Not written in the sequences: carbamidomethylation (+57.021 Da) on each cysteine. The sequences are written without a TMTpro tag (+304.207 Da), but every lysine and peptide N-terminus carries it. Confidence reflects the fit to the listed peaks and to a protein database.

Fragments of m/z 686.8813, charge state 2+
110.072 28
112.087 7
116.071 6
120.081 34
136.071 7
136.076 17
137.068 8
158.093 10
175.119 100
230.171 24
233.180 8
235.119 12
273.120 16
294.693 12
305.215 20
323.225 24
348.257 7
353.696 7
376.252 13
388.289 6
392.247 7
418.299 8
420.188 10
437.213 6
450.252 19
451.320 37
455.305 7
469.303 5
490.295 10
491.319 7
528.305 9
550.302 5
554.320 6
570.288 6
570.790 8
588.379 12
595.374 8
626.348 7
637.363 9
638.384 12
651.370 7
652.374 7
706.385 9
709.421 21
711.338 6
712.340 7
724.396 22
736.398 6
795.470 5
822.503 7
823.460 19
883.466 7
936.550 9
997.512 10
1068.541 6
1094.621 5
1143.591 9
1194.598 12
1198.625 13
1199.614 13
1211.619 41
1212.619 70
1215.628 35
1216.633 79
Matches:
  ANFSVIFDR 70%
  ANFSVLFDR 25%
These differ only by I and L, which have the same mass.
Neutral mass: 1371.748 Da
Peak assignments, assuming the first: y(1)+ at 175.119 | Imm-F at 120.081 | b(4)+ at 724.396 | intact tag at 305.215 | b(5)+ at 823.460 | y(2)-NH3+ at 273.120 | b(1)+ at 376.252 | b(2)+ at 490.295 | y(1)-NH3+ at 158.093 | y(3)-NH3+ at 420.188 | y(8)+ at 997.512 | b(3)+ at 637.363 | b(4)-H2O+ at 706.385 | b(6)+ at 936.550 | Imm-R-NH3 at 112.087 | a(1)+ at 348.257 | y(7)+ at 883.466 | y(6)+ at 736.398 | y(3)+ at 437.213 | y(4)+ at 550.302 | a(5)+ at 795.470

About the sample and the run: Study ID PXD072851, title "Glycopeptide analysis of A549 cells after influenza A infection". Sample conditions: organism: Homo sapiens; influenza A virus; strain: A549; material: cells; fraction: F13. The proteins had been digested by trypsin. Fragmented using HCD.